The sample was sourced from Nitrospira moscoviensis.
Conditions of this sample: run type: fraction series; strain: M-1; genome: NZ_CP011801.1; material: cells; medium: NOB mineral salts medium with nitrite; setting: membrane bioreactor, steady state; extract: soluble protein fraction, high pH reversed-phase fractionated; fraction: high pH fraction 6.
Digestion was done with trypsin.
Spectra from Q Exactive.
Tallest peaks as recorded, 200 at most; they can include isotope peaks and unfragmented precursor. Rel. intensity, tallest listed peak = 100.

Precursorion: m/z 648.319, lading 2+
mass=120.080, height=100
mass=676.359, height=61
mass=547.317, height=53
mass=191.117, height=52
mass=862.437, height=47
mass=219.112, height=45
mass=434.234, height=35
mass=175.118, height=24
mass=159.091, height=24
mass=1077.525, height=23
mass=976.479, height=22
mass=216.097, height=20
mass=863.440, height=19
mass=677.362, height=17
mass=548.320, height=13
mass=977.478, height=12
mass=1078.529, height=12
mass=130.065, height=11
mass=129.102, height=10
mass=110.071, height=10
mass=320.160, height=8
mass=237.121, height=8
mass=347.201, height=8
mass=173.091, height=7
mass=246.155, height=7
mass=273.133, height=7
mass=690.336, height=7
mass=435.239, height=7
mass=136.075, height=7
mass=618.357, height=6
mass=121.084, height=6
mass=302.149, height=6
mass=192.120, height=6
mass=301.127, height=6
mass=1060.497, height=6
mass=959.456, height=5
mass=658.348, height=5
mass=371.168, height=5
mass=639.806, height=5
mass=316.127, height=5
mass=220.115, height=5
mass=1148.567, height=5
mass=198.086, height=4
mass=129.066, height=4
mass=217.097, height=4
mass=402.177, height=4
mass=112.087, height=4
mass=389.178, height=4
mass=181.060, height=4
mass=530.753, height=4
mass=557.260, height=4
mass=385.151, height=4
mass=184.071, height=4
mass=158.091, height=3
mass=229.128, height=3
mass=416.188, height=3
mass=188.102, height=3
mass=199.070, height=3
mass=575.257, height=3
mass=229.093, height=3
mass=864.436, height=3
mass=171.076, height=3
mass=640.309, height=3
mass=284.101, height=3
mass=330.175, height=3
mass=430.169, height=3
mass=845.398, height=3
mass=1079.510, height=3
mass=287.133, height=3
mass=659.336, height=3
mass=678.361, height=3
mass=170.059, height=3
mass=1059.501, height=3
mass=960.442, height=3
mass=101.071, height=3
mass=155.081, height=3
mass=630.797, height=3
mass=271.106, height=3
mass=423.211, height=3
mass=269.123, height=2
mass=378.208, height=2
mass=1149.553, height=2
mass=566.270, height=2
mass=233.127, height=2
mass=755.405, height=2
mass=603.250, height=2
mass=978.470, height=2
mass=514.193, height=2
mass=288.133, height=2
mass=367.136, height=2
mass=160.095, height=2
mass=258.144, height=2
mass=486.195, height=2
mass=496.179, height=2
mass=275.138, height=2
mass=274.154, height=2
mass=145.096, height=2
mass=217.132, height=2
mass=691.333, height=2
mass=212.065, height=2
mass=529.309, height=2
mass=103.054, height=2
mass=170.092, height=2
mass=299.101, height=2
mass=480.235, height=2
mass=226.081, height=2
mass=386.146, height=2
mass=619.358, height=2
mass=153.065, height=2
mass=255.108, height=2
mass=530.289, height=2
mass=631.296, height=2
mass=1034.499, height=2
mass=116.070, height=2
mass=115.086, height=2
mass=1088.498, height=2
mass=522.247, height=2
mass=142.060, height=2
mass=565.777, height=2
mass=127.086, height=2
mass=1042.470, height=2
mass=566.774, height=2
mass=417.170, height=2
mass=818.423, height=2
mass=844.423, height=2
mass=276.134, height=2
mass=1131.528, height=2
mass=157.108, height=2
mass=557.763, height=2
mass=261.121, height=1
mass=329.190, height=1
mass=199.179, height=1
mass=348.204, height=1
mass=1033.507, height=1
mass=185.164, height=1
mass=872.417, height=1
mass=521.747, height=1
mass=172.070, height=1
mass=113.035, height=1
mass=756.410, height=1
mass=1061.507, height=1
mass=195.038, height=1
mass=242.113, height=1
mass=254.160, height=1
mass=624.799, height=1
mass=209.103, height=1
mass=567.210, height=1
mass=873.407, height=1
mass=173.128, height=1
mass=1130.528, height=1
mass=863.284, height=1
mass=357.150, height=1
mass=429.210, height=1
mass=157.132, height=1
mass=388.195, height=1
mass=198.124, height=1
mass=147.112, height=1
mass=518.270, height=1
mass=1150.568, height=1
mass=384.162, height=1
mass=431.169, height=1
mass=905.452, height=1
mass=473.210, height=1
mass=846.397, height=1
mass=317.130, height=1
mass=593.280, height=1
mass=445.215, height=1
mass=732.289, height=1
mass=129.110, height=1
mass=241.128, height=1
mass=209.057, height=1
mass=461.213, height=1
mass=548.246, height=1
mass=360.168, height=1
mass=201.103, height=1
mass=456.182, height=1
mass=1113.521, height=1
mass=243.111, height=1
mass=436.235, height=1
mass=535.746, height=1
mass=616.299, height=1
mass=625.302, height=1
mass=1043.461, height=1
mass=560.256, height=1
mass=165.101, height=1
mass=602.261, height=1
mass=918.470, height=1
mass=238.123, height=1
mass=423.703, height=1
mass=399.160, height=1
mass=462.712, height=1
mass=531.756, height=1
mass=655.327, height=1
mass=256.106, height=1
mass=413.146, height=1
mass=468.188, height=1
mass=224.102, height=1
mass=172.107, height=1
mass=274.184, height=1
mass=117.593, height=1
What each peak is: y1 +R (175.118); y2 +A (246.155); y3 +T (347.201); y4 +S (434.234); y5 +L (547.317); y6 +E (676.359); y7 +W (862.437); y8 +N (976.479); y9 +T (1077.525); y10 +A (1148.567); b2 +FA (219.112); b3 +T (320.160); y1-H2O (157.108); y1-NH3 (158.091); y2-NH3 (229.128); y3-H2O (329.190); y3-NH3 (330.175); y5-H2O (529.309); y5-NH3 (530.289); y6-H2O (658.348); y6-NH3 (659.336); y7-H2O (844.423); y7-NH3(2+) (423.211); y8-NH3 (959.456); y8-NH3(2+) (480.235); y9-NH3 (1060.497); y9-NH3(2+) (530.753); y10-NH3 (1131.528); y10-H2O(2+) (565.777); y10-NH3(2+) (566.270); b2-H2O (201.103); b3-H2O (302.149); b4-H2O (416.188); b4-NH3 (417.170); b5-NH3 (603.250); b6-NH3 (732.289); a2 (191.117); prec-NH3(2+) (639.806); AT-CO internal (145.096); AT-H2O internal (155.081); AT internal (173.091); TN-CO internal (188.102); TN-H2O internal (198.086); TN internal (216.097); ATN-H2O internal (269.123); NW-CO internal (273.133); ATN internal (287.133); WE-CO internal (288.133); NW internal (301.127); WE internal (316.127); TNW-H2O internal (384.162); TNW internal (402.177); WEL internal (429.210); NWE internal (430.169); ATNW internal (473.210); immonium R-NH3 (112.087); immonium F (120.080); immonium W (159.091); immonium F M+1 (121.084); immonium W M+1 (160.095); a2 M+1 (192.120); b2 M+1 (220.115); WE internal M+1 (317.130); y3 M+1 (348.204); NWE internal M+1 (431.169); y4 M+1 (435.239); y5 M+1 (548.320); y10-NH3(2+) M+1 (566.774); prec-NH3(2+) M+1 (640.309); y6 M+1 (677.362); y6 M+2 (678.361); y7 M+1 (863.440); y7 M+2 (864.436); y8 M+1 (977.478); y9-NH3 M+1 (1061.507); y9 M+1 (1078.529)
Match: FATNWELSTAR - 99%
Formula: C58H86N16O18; Bonds covered: 10 of 10; Organism: Nitrospira moscoviensis; Observed mass: 1294.623 Da; Stretches of unproven order: none
Probably co-isolated: TYPRHPFWEETNESKPMWTR/4 at m/z 648.80, with b4 (518.270); y4 (593.280); b5 (655.327); y5 (690.336); y8 (1034.499)